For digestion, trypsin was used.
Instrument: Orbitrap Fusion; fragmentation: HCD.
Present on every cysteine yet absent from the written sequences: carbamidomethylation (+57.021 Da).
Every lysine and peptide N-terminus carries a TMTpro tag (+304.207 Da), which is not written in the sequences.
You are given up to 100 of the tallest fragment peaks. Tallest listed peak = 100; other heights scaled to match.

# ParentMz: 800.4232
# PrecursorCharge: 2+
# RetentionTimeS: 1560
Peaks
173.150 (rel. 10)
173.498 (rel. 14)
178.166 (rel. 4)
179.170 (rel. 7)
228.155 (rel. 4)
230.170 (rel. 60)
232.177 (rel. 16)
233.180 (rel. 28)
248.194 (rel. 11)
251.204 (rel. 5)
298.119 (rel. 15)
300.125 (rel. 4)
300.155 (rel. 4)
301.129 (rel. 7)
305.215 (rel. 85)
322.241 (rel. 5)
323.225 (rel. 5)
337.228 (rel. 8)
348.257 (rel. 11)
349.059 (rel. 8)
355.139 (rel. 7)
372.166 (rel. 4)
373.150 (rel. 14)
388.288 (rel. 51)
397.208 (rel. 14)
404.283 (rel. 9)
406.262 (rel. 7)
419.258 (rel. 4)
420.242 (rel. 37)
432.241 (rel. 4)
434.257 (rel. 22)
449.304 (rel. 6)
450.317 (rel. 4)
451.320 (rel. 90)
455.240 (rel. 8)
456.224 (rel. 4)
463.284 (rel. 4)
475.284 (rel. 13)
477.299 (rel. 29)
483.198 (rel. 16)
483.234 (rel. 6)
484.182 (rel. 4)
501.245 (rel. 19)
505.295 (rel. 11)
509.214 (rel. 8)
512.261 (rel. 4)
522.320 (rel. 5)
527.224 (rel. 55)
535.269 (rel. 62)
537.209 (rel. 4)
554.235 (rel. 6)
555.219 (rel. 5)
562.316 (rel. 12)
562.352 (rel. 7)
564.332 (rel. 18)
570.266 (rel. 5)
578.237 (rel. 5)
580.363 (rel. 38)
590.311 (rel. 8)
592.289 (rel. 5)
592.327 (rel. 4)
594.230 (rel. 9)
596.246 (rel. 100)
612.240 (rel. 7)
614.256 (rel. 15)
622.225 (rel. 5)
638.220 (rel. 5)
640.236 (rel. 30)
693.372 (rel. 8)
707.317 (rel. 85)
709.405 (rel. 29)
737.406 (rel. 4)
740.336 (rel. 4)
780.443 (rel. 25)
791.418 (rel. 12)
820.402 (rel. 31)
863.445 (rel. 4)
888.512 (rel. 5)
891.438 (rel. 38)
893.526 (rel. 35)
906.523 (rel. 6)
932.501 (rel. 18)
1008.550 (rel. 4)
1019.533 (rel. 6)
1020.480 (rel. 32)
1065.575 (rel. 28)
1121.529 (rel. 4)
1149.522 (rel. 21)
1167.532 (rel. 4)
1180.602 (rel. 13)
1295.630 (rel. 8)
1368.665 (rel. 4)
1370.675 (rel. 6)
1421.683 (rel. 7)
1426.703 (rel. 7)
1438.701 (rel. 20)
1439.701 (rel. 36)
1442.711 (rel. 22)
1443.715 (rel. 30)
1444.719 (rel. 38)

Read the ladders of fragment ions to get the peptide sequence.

A precursor at m/z 800.4232 with charge 2+ means a neutral mass of 1598.832 Da.

y ions read from the C-terminal end; the starting point is water plus a proton (19.018):
y1 451.320: +432.302 = K(+304.21)
y2 580.363: +129.043 = E
y3 709.405: +129.042 = E
y4 780.443: +71.038 = A
y5 893.526: +113.083 = L/I
y6 1008.550: +115.024 = D
y7 1065.575: +57.025 = G
y8 1180.602: +115.027 = D
Final y -> MH+: 419.24 = D with the terminal +304.21

b ladder from the N-terminus, baseline proton = 1.007:
b1 420.242: +419.235 = D with the terminal +304.21
b2 535.269: +115.027 = D
b3 592.289: +57.020 = G
b4 707.317: +115.028 = D
b5 820.402: +113.085 = L/I
b6 891.438: +71.036 = A
b7 1020.480: +129.042 = E
b8 1149.522: +129.042 = E
Last b ion to MH+ minus water: 432.31 = K(+304.21)

Answer: the peptide is DDGDLAEEK, with calculated mass 1598.828 Da. Telling L from I takes more than these masses.

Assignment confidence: 99%
Labelled peaks: 300.155 [internal DLA], 305.215 [whole tag], 420.242 [b1], 451.320 [y1], 535.269 [b2], 562.352 [y2-H2O], 580.363 [y2], 592.289 [b3], 707.317 [b4], 709.405 [y3], 780.443 [y4], 791.418 [precursor-H2O²⁺], 820.402 [b5], 863.445 [a6], 891.438 [b6], 893.526 [y5], 1008.550 [y6], 1020.480 [b7], 1065.575 [y7], 1121.529 [a8], 1149.522 [b8], 1180.602 [y8]